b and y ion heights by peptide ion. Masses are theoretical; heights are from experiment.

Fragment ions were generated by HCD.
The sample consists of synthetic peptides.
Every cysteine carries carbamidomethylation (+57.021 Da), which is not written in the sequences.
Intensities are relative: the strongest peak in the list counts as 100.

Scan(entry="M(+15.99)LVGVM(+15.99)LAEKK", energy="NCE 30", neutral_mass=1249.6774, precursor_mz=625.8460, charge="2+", msms=[
    (990.565, 65, "y9"),
    (976.484, 4, "b9"),
    (891.497, 100, "y8"),
    (834.475, 8, "y7"),
    (735.407, 14, "y6"),
    (588.372, 6, "y5"),
    (552.328, 5, "y10++"),
    (516.285, 5, "b5"),
    (495.786, 21, "y9++"),
    (475.287, 7, "y4"),
    (446.252, 7, "y8++"),
    (417.741, 4, "y7++"),
    (417.217, 6, "b4"),
    (404.250, 6, "y3"),
    (360.195, 75, "b3"),
    (275.208, 18, "y2"),
    (261.127, 72, "b2"),
    (147.113, 10, "y1")
])

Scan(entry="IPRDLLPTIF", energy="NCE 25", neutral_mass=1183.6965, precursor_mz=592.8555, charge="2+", msms=[
    (1071.620, 3, "y9"),
    (1019.625, 25, "b9"),
    (906.541, 96, "b8"),
    (708.440, 100, "b6"),
    (595.356, 9, "b5"),
    (590.355, 2, "y5"),
    (536.313, 2, "y9++"),
    (510.316, 41, "b9++"),
    (477.271, 46, "y4"),
    (453.774, 49, "b8++"),
    (403.250, 10, "b7++"),
    (354.724, 2, "b6++"),
    (279.170, 31, "y2"),
    (166.086, 27, "y1")
])

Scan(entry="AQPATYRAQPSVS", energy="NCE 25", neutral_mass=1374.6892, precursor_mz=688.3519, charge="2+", msms=[
    (1176.601, 51, "y11"),
    (1079.548, 2, "y10"),
    (1008.511, 6, "y9"),
    (987.501, 17, "b9"),
    (907.463, 3, "y8"),
    (788.405, 11, "b7"),
    (744.400, 1, "y7"),
    (635.831, 3, "b12++"),
    (588.804, 100, "y11++"),
    (586.296, 2, "b11++"),
    (542.780, 1, "b10++"),
    (469.241, 1, "b5"),
    (394.706, 2, "b7++"),
    (389.203, 33, "y4"),
    (368.193, 2, "b4"),
    (205.118, 4, "y2"),
    (200.103, 50, "b2")
])

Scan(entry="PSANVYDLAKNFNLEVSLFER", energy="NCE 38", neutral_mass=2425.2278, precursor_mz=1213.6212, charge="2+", msms=[
    (1679.911, 7, "y14"),
    (1566.828, 20, "y13"),
    (1495.790, 34, "y12"),
    (1367.695, 56, "y11"),
    (1253.652, 38, "y10"),
    (1106.584, 23, "y9"),
    (879.457, 20, "y7"),
    (750.414, 32, "y6"),
    (747.331, 30, "b7"),
    (651.346, 24, "y5"),
    (632.304, 7, "b6"),
    (469.241, 56, "b5"),
    (451.230, 21, "y3"),
    (370.172, 100, "b4"),
    (256.129, 11, "b3"),
    (185.092, 23, "b2"),
    (175.119, 40, "y1")
])

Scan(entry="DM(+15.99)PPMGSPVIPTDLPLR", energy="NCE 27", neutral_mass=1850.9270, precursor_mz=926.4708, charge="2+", msms=[
    (1589.872, 3, "y15"),
    (1492.819, 4, "y14"),
    (1264.726, 4, "y12"),
    (1207.704, 2, "y11"),
    (1120.672, 11, "y10"),
    (1041.474, 3, "b10"),
    (928.390, 1, "b9"),
    (924.551, 2, "y8"),
    (811.467, 12, "y7"),
    (795.440, 100, "y15++"),
    (746.913, 2, "y14++"),
    (732.269, 2, "b7"),
    (498.340, 5, "y4"),
    (385.256, 2, "y3"),
    (263.070, 4, "b2")
])

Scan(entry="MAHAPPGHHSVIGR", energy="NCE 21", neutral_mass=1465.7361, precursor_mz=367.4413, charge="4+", msms=[
    (959.517, 1, "y9"),
    (799.367, 4, "b8"),
    (668.384, 13, "y6"),
    (564.307, 18, "y11++"),
    (561.767, 5, "b11++"),
    (531.325, 20, "y5"),
    (528.789, 49, "y10++"),
    (512.232, 14, "b10++"),
    (508.234, 8, "b5"),
    (480.262, 100, "y9++"),
    (468.716, 6, "b9++"),
    (445.906, 62, "y13+++"),
    (444.293, 10, "y4"),
    (431.736, 31, "y8++"),
    (422.227, 26, "y12+++"),
    (411.181, 34, "b4"),
    (403.225, 14, "y7++"),
    (352.861, 17, "y10+++"),
    (345.224, 43, "y3"),
    (341.824, 3, "b10+++"),
    (340.144, 26, "b3"),
    (334.696, 15, "y6++"),
    (320.510, 3, "y9+++"),
    (312.813, 2, "b9+++"),
    (254.620, 9, "b5++"),
    (232.140, 18, "y2"),
    (206.094, 2, "b4++"),
    (203.085, 4, "b2"),
    (175.119, 4, "y1"),
    (173.116, 2, "y3++")
])

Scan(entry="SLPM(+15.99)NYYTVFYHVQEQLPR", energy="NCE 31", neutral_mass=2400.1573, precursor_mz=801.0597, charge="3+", msms=[
    (1679.854, 8, "y13"),
    (1516.791, 16, "y12"),
    (1415.743, 10, "y11"),
    (1316.675, 49, "y10"),
    (1169.606, 39, "y9"),
    (1101.028, 26, "y17++"),
    (1052.501, 20, "y16++"),
    (1006.543, 77, "y8"),
    (978.984, 54, "y15++"),
    (921.962, 28, "y14++"),
    (885.381, 7, "b7"),
    (869.484, 85, "y7"),
    (840.431, 64, "y13++"),
    (770.416, 100, "y6"),
    (758.899, 38, "y12++"),
    (708.375, 18, "y11++"),
    (658.841, 30, "y10++"),
    (642.357, 25, "y5"),
    (585.307, 20, "y9++"),
    (513.314, 21, "y4"),
    (503.775, 54, "y8++"),
    (385.256, 13, "y3"),
    (298.176, 5, "b3"),
    (272.172, 38, "y2"),
    (201.123, 34, "b2"),
    (175.119, 21, "y1")
])

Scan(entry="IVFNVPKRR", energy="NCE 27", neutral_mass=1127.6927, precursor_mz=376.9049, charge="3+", msms=[
    (556.368, 4, "y4"),
    (508.312, 59, "y8++"),
    (458.777, 100, "y7++"),
    (385.243, 5, "y6++"),
    (328.222, 2, "y5++"),
    (278.688, 3, "y4++"),
    (213.160, 4, "b2"),
    (175.119, 4, "y1")
])

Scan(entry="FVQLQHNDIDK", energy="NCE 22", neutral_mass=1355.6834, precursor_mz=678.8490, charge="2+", msms=[
    (982.495, 67, "y8"),
    (741.353, 33, "y6"),
    (555.781, 100, "y9++"),
    (375.203, 33, "b3")
])

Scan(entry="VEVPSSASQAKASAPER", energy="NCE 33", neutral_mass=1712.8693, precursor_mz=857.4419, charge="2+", msms=[
    (1485.766, 1, "y15"),
    (1386.697, 29, "y14"),
    (1289.644, 6, "y13"),
    (1202.612, 4, "y12"),
    (1115.580, 6, "y11"),
    (1044.543, 10, "y10"),
    (957.511, 5, "y9"),
    (829.453, 8, "y8"),
    (807.908, 2, "y16++"),
    (758.416, 7, "y7"),
    (757.373, 2, "b8"),
    (743.386, 20, "y15++"),
    (693.852, 100, "y14++"),
    (645.326, 3, "y13++"),
    (630.321, 11, "y6"),
    (601.810, 5, "y12++"),
    (559.283, 5, "y5"),
    (522.775, 1, "y10++"),
    (472.251, 3, "y4"),
    (401.214, 5, "y3"),
    (328.187, 5, "b3"),
    (229.118, 35, "b2"),
    (175.119, 3, "y1")
])

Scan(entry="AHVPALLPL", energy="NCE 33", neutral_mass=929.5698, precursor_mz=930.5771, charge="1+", msms=[
    (702.430, 25, "b7"),
    (623.413, 7, "y6"),
    (589.346, 25, "b6"),
    (476.262, 11, "b5"),
    (405.224, 2, "b4"),
    (342.239, 6, "y3"),
    (308.172, 100, "b3"),
    (229.155, 20, "y2"),
    (209.103, 66, "b2")
])

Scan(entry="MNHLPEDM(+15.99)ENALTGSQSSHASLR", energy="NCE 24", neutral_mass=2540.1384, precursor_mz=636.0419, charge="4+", msms=[
    (837.356, 7, "b7"),
    (779.384, 13, "y15++"),
    (714.863, 17, "y14++"),
    (706.303, 3, "b12++"),
    (682.645, 10, "y19+++"),
    (657.842, 37, "y13++"),
    (649.761, 33, "b11++"),
    (622.323, 77, "y12++"),
    (614.242, 13, "b10++"),
    (565.781, 100, "y11++"),
    (557.221, 10, "b9++"),
    (515.257, 43, "y10++"),
    (496.234, 13, "b4"),
    (492.699, 7, "b8++"),
    (486.746, 7, "y9++"),
    (383.150, 7, "b3")
])

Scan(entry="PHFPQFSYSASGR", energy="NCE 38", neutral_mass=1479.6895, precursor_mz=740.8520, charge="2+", msms=[
    (1246.585, 17, "y11"),
    (1099.517, 61, "y10"),
    (1002.464, 4, "y9"),
    (874.405, 7, "y8"),
    (727.337, 5, "y7"),
    (640.305, 1, "y6"),
    (477.242, 3, "y5"),
    (390.210, 2, "y4"),
    (382.187, 13, "b3"),
    (235.119, 100, "b2"),
    (232.140, 1, "y2"),
    (175.119, 14, "y1")
])